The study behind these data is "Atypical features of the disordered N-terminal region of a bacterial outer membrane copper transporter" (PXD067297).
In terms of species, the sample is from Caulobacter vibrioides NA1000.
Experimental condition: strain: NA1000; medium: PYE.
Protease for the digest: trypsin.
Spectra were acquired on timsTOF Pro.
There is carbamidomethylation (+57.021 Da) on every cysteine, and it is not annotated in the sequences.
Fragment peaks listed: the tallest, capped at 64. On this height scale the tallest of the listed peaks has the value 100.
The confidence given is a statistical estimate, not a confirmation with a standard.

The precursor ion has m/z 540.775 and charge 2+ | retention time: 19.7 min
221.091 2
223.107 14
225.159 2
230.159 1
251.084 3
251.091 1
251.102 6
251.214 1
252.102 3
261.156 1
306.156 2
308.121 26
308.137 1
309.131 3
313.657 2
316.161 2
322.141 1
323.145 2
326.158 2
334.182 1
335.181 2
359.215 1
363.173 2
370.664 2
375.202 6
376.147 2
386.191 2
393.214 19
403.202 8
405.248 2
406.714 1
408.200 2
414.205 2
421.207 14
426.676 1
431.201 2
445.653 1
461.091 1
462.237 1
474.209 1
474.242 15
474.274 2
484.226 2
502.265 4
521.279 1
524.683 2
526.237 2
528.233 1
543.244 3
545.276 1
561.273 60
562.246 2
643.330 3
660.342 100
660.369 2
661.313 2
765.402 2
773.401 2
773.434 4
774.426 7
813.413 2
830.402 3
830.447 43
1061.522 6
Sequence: SYGIVSANGGR
Conf.: almost certain
Alternatives: none in contention
Elemental formula: C45H73N15O16 | Theoretical neutral mass: 1079.5360 Da | Share of listed intensity explained: 74% | Bonds covered: 6 of 10 | Protein match: ABC transporter substrate-binding protein (CCNA_02716, A0A0H3CCW7) | Residues: 281-291 | Residues whose order the peaks leave open: S1-Y2, N8-R11
Annotated peaks:
403.20,y4
474.24,y5 +A
561.27,y6 +S
660.34,y7 +V
830.45,y9 +GI
251.10,b2 +SY
308.12,b3 +G
421.21,b4 +I
813.41,y9-NH3
502.27,b5-H2O
223.11,a2
393.21,a4
221.09,int YG